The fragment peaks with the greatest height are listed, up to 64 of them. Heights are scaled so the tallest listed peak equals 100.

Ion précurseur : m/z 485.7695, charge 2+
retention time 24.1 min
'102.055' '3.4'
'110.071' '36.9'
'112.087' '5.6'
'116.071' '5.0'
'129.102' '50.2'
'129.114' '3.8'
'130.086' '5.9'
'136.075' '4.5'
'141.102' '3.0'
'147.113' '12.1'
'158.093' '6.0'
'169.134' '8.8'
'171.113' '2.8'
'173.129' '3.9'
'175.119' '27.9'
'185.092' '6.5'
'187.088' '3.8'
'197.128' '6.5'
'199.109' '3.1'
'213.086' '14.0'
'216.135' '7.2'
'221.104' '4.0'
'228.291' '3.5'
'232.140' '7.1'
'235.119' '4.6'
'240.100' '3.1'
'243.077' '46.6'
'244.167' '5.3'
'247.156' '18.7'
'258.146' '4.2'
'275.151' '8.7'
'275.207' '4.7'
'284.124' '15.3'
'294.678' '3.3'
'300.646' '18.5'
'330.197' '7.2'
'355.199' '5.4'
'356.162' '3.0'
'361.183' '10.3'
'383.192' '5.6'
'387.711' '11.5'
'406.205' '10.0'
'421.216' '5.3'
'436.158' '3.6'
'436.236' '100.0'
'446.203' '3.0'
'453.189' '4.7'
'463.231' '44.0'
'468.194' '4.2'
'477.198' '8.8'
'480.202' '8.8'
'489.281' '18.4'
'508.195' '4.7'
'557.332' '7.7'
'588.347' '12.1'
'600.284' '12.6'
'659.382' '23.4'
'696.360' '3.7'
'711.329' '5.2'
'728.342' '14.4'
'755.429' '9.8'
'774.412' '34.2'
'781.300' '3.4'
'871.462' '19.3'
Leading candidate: VPDAVKGER
Posterior probability: 0.99
Chemical formula: C41H71N13O14
Monoisotopic mass: 969.5243 Da
Share of listed intensity explained: 42%
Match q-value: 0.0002
Observed mass: 969.524 Da
Annotated peaks: 175.119 -> y1 +R, 361.183 -> y3 +GE, 489.281 -> y4 +K, 588.347 -> y5 +V, 294.678 -> y5++, 659.382 -> y6 +A, 330.197 -> y6++, 774.412 -> y7 +D, 387.711 -> y7++, 871.462 -> y8 +P, 436.236 -> y8++, 197.128 -> b2 +VP, 383.192 -> b4 +DA, 158.093 -> y1-NH3, 169.134 -> a2, 355.199 -> a4, 284.124 -> internal PDA, 102.055 -> immonium E, 112.087 -> immonium R-NH3, 129.114 -> immonium R

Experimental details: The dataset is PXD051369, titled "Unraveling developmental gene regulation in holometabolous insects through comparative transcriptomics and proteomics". The sample was sourced from Bombyx mori. The protein sample was treated with trypsin for digestion. Precursors were fragmented using HCD; instrument: Orbitrap Exploris 480.